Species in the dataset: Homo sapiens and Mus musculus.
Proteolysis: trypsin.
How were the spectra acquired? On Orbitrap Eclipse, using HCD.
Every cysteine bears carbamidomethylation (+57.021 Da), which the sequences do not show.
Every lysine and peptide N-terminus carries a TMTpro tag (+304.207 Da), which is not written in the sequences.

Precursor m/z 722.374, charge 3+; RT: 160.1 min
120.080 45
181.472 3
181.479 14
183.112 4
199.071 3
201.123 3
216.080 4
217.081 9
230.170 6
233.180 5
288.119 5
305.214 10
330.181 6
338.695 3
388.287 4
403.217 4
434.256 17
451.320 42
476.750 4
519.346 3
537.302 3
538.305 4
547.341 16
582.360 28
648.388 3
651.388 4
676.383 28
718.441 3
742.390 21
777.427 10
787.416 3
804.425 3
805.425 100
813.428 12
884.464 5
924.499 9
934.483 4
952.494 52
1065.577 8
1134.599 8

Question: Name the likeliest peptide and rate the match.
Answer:
* EIEEFLSEAACMK | secure

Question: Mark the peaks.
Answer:
805.425 b(4)
952.494 b(5)
120.080 imm F
451.320 y(1)
582.360 y(2)
676.383 b(3)
742.390 y(3)
434.256 b(1)
547.341 b(2)
813.428 y(4)
777.427 a(4)
305.214 intact tag
924.499 a(5)
217.081 SE internal
1065.577 b(6)
1134.599 b(7)-H2O
884.464 y(5)
288.119 SEA internal
183.112 LS-H2O internal
934.483 b(5)-H2O
787.416 b(4)-H2O
199.071 SE-H2O internal
201.123 LS internal
519.346 a(2)
648.388 a(3)